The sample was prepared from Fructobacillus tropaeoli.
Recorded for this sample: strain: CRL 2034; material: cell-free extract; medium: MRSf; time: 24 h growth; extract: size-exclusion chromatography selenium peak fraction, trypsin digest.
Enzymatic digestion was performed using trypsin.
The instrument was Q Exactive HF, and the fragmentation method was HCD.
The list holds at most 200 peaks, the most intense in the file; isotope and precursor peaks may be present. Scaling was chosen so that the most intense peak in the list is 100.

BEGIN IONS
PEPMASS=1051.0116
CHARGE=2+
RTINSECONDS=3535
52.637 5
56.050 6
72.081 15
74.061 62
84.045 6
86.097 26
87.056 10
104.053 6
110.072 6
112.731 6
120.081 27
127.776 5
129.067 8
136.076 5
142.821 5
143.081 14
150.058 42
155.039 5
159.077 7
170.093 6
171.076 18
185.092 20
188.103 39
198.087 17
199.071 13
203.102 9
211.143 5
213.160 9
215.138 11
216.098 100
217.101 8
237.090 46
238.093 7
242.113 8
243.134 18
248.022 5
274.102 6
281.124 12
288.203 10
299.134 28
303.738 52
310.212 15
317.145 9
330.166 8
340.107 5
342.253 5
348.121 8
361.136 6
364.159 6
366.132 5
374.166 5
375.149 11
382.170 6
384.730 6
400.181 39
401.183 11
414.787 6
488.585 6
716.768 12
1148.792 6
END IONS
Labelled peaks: 150.058 (y1 +M), 237.090 (y2 +S), 366.132 (y3 +E), 216.098 (b2 +NT), 317.145 (b3 +T), 348.121 (y3-H2O), 198.087 (b2-H2O), 199.071 (b2-NH3), 299.134 (b3-H2O), 400.181 (b4-H2O), 87.056 (a1), 188.103 (a2), 159.077 (int. TG), 185.092 (int. TT-H2O), 203.102 (int. TT), 211.143 (int. PL), 213.160 (int. LV), 215.138 (int. LT), 243.134 (int. LE), 274.102 (int. TGD), 310.212 (int. PLV), 330.166 (int. LES), 361.136 (int. TGDS), 375.149 (int. TTGD), 72.081 (V immonium), 74.061 (T immonium), 84.045 (E-H2O immonium), 86.097 (L/I immonium), 104.053 (M immonium), 110.072 (H immonium), 217.101 (b2 M+1), 238.093 (y2 M+1), 401.183 (b4-H2O M+1)
Plausible peptides:
#1 NTTTGDSLTAVDHPLVLESM (80%)
Measured neutral mass: 2100.009 Da